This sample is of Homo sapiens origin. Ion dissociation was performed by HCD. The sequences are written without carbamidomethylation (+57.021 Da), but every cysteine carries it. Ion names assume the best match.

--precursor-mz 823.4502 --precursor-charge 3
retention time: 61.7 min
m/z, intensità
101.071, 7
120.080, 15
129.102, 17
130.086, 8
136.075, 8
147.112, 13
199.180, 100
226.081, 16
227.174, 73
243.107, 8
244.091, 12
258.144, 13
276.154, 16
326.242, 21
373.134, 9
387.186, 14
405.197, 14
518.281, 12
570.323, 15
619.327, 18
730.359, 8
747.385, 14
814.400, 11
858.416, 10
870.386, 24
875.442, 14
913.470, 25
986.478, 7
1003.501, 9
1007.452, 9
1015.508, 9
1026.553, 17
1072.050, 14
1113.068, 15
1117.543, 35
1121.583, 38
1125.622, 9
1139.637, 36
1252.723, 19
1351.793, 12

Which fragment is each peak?
m/z 147.112: y1 +K
m/z 276.154: y2 +E
m/z 405.197: y3 +E
m/z 518.281: y4 +L
m/z 619.327: y5 +T
m/z 747.385: y6 +Q
m/z 875.442: y7 +Q
m/z 1003.501: y8 +Q
m/z 1117.543: y9 +N
m/z 1015.508: y17^2
m/z 1072.050: y18^2 +L
m/z 1121.583: y19^2 +V
m/z 227.174: b2 +II
m/z 326.242: b3 +V
m/z 1139.637: b10
m/z 570.323: b10^2
m/z 1252.723: b11 +L
m/z 1351.793: b12 +V
m/z 129.102: y1-18
m/z 130.086: y1-17
m/z 258.144: y2-18
m/z 387.186: y3-18
m/z 730.359: y6-17
m/z 858.416: y7-17
m/z 986.478: y8-17
m/z 1113.068: y19-17^2
m/z 199.180: a2
m/z 243.107: internal NQ
m/z 101.071: Imm-Q

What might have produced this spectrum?
* IIVLNDRVTDLVNQQQTLEEK (0.99)

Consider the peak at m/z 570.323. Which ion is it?
What appears at m/z 570.323 is b10^2, namely the first 10 residues (IIVLNDRVTD), charge 2+.

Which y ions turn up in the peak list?
y1, y2, y3, y4, y5, y6, y7, y8, y9, y17, y18 and y19.

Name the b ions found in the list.
b2, b3, b10, b11 and b12.

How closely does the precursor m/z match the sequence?
The calculated m/z equals 823.4500; accordingly, the error equals +0.2 ppm.